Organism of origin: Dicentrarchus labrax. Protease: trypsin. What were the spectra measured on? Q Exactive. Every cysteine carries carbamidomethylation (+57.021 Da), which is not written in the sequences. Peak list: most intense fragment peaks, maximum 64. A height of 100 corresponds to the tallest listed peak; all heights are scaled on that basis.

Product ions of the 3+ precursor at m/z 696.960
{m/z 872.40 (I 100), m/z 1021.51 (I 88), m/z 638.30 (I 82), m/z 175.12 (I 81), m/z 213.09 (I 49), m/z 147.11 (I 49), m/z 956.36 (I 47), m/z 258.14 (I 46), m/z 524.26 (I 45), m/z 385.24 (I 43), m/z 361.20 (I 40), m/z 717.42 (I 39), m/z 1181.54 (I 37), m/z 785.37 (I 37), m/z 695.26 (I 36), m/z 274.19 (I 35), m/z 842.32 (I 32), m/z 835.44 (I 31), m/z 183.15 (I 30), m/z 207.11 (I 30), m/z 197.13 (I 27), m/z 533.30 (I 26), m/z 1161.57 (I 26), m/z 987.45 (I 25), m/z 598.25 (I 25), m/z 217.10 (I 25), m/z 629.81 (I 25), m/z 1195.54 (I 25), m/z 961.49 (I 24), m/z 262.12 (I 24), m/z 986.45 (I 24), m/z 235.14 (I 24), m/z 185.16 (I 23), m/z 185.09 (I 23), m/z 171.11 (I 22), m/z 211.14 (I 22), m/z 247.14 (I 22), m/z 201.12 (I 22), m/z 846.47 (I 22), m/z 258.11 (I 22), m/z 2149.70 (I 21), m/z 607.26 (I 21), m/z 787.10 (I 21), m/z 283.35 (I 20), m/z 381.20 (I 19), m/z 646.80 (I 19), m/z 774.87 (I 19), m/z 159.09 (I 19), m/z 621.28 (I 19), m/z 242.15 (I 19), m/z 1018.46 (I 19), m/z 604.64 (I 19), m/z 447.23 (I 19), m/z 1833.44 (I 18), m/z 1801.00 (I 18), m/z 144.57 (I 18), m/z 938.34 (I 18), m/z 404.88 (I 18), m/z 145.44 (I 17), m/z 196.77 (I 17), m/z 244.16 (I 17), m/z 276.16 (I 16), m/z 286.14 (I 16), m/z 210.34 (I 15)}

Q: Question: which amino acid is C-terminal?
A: The residue is arginine (R).

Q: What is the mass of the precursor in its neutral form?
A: A neutral mass of 2087.858 Da follows from (m/z − 1.00728) × 3.

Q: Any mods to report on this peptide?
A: No modification to report.

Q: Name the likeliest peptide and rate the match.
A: ETEHTDENFNSFNYWR
Posterior probability: 99%

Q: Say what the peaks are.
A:
175.12,y1
361.20,y2
524.26,y3
638.30,y4
785.37,y5
872.40,y6
986.45,y7
598.25,b5
842.32,b7
956.36,b8
621.28,y4-NH3
213.09,b2-H2O
695.26,b6-H2O
938.34,b8-H2O
159.09,Imm-W
987.45,y7 13C

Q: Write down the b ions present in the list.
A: b5, b7 and b8.

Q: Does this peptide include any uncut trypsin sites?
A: No, none.

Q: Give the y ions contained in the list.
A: y1, y2, y3, y4, y5, y6 and y7.